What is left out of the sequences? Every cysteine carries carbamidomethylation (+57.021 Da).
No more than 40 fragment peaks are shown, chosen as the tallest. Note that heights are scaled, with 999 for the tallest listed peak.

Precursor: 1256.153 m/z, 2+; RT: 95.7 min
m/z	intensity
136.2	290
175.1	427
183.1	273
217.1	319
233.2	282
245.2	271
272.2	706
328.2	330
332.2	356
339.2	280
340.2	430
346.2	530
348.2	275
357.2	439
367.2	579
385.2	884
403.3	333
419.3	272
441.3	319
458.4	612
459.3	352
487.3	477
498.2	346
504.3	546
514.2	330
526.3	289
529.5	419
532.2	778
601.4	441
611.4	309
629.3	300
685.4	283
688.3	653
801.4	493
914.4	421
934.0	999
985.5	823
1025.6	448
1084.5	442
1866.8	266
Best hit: EAALFLPTGTQANLVALLSHCER
Confidence: 0.80
Runners-up: EAAIFLPTGTQANLVALLSHCER (0.20)
Precursor neutral mass: 2510.291 Da
Fragment ions (top candidate): y17^2 = 934.0; b4 = 385.2; y8 = 985.5; b5 = 532.2; b3 = 272.2; y5 = 688.3; b4-H2O = 367.2; a5 = 504.3; y6 = 801.4; y9 = 1084.5; y4 = 601.4; y1 = 175.1; y7 = 914.4; b2-H2O = 183.1; y17 = 1866.8

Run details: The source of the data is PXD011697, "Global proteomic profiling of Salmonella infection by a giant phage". The sample: organism: Salmonella enterica serovar Typhimurium; material: cells; medium: M9CA medium with glucose. The proteins underwent trypsin digestion. The measurements were made on Orbitrap Fusion Lumos. Expect fragment mass errors of up to 0.5 m/z.